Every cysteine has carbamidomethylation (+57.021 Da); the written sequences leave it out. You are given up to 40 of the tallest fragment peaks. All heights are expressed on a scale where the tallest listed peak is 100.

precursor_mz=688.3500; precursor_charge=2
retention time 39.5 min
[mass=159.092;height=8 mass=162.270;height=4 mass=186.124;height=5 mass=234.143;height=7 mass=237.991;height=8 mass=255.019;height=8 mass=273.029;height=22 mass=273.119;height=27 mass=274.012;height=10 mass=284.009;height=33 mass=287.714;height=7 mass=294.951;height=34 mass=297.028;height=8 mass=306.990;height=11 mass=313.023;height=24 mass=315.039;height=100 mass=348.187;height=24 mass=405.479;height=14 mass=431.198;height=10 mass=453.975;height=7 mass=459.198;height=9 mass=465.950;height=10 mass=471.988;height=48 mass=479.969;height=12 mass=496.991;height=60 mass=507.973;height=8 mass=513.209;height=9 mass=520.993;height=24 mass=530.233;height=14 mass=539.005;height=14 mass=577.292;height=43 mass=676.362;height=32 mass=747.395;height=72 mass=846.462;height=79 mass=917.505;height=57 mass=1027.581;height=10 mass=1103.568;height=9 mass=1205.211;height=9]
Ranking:
#1 TGNWAVAVSAANSK [almost certain, 99%]
Source protein: Interleukin-12 receptor subunit beta-2 (IL12RB2, Q99665)
Residues: 390-403
Order not fixed by the main ion series: T1-N3, S9-A11, S13-K14
What each peak is:
mz,ion
846.462,y9
747.395,y8
917.505,y10
577.292,y6
676.362,y7
273.119,b3
348.187,y3
530.233,b5
1103.568,y11
459.198,b4
513.209,b5-NH3
159.092,W immonium
234.143,y2

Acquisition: Organism(s): Homo sapiens. The enzyme used for digestion was trypsin. Tandem mass spectra were obtained by HCD.